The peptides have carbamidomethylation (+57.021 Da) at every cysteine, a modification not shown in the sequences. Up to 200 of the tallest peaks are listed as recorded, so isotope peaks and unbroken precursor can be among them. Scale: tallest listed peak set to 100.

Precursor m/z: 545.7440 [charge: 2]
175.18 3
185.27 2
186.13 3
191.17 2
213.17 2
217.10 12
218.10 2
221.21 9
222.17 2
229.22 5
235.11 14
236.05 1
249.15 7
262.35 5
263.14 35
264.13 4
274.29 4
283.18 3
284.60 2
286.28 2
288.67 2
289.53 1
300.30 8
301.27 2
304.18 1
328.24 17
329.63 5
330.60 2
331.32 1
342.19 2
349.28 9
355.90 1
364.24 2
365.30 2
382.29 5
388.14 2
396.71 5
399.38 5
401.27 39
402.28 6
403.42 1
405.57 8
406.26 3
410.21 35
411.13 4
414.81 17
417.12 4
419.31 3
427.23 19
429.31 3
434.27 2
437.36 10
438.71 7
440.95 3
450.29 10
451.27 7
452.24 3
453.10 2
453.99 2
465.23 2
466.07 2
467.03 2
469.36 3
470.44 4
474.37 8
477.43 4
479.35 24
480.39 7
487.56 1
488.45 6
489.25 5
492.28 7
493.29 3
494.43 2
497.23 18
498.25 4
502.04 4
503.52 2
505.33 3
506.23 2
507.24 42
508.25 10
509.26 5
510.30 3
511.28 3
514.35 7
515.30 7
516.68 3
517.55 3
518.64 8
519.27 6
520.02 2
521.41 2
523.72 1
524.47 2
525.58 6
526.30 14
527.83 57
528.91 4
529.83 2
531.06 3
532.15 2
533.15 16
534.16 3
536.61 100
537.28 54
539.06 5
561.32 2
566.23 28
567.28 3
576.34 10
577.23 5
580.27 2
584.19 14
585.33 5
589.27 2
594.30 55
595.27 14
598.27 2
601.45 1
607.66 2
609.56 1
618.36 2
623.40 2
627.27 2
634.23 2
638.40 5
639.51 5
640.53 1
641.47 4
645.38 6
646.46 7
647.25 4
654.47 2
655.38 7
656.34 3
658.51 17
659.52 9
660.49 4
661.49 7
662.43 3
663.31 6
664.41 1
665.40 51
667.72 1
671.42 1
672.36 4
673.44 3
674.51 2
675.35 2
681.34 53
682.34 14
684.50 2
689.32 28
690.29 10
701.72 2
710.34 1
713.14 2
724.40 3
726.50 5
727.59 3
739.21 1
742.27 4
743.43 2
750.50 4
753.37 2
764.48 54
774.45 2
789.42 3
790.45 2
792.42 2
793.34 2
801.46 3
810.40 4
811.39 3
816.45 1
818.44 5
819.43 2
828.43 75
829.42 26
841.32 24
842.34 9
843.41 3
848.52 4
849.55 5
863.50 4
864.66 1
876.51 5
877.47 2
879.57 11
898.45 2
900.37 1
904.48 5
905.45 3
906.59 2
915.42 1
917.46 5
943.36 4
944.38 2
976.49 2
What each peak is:
175.18	y1+ +R
349.28	y3+ +SS
450.29	y4+ +T
507.24	y5+ +G
594.30	y6+ +S
681.34	y7+ +S
828.43	y8+ +F
414.81	y8++
263.14	b2+ +FD
410.21	b3+ +F
497.23	b4+ +S
584.19	b5+ +S
742.27	b7+ +GT
576.34	y6-H2O+
663.31	y7-H2O+
810.40	y8-H2O+
479.35	b4-H2O+
566.23	b5-H2O+
235.11	a2+
536.61	p-H2O++
411.13	b3+ 13C
480.39	b4-H2O+ 13C
498.25	b4+ 13C
508.25	y5+ 13C
567.28	b5-H2O+ 13C
585.33	b5+ 13C
595.27	y6+ 13C
664.41	y7-H2O+ 13C
682.34	y7+ 13C
743.43	b7+ 13C
Ranking:
#1 FDFSSGTSSR [0.99]
Modifications: none | Chemical formula: C46H67N13O18 | Monoisotopic mass: 1089.4727 Da | Share of listed intensity explained: 39% | Neutral mass: 1089.473 Da

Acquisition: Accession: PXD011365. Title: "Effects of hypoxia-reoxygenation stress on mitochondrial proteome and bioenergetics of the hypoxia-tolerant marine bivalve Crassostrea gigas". Source organism: Magallana gigas. Sample details: material: gill mitochondria; extract: phosphoprotein-enriched mitochondrial proteins. The digestion used trypsin. MS2 resolution: low (0.5 m/z tolerance).